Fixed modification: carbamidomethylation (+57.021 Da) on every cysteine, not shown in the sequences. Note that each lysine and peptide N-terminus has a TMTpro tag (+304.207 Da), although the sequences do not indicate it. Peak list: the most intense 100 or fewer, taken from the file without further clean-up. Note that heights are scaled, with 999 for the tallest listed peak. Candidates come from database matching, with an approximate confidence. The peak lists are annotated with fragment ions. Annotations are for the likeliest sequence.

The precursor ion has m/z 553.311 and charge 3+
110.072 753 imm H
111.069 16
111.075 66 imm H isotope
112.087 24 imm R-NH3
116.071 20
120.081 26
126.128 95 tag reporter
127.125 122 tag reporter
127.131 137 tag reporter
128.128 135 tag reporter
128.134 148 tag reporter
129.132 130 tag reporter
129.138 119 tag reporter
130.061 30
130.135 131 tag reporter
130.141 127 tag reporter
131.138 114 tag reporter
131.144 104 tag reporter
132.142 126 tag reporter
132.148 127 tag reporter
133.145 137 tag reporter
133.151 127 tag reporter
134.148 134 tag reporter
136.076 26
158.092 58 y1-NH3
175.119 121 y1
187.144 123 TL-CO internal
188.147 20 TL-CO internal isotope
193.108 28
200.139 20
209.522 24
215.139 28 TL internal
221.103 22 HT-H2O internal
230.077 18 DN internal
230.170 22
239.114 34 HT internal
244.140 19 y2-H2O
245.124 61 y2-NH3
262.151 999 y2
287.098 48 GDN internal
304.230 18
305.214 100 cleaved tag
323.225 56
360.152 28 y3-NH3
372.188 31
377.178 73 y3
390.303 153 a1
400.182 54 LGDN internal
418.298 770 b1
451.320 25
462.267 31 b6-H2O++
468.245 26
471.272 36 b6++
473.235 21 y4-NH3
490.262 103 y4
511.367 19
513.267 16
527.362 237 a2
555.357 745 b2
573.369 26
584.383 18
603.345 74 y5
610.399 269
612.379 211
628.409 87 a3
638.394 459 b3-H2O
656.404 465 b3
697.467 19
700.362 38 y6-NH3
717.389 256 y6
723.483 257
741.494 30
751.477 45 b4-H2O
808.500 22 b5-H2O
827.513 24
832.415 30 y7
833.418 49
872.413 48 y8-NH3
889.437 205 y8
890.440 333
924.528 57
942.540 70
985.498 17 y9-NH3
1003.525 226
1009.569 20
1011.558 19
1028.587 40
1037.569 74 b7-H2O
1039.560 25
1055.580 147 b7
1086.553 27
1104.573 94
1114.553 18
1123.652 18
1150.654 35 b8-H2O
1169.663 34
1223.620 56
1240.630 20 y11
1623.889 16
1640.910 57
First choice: LHTLGDNLLDSR
Posterior probability: 99%
Calculated mass: 1656.9120 Da
Explained intensity: 78%
Cleavages seen: 11 of 11
Observed mass: 1656.911 Da

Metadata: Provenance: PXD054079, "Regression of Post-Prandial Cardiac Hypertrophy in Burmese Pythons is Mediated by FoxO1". The analysed material came from Python bivittatus. The sample was digested using trypsin. Mass spectrometer: Q Exactive HF-X. Fragment peaks have been charge-reduced to 1+ wherever their charge could be determined.